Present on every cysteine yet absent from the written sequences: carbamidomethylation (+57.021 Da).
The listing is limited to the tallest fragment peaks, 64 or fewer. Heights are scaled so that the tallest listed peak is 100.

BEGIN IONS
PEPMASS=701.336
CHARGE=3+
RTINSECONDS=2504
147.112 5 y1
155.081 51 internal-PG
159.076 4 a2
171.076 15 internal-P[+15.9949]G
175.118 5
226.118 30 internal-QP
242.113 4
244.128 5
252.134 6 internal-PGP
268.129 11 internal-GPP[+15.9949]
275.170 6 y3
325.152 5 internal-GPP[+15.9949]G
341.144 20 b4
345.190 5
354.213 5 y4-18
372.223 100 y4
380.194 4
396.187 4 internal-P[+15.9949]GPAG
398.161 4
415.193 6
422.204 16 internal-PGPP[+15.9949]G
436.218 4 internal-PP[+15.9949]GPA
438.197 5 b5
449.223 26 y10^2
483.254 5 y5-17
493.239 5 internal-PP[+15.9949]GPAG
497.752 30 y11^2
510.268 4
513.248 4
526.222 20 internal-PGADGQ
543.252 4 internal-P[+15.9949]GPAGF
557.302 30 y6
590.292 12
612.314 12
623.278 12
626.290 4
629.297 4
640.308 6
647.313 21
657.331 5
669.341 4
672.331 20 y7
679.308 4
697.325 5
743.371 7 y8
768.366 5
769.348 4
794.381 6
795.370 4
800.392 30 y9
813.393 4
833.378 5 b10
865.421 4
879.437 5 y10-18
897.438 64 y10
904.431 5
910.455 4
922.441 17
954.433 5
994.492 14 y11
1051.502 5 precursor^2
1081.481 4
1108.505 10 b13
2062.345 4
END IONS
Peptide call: GEPGPP[+15.9949]GPAGFAGPPGADGQPGAK
Match confidence: medium
Other possibilities: GEPGPPGP[+15.9949]AGFAGPPGADGQPGAK - very low
The site of the modification is ambiguous.
Neutral mass: 2100.986 Da

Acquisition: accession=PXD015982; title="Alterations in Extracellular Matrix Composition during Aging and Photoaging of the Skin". Species of origin: Homo sapiens. The sample: material: skin, hip; extract: insoluble ECM fraction (CNBr digest). The digest was prepared with trypsin. These are HCD spectra acquired on LTQ Orbitrap Velos.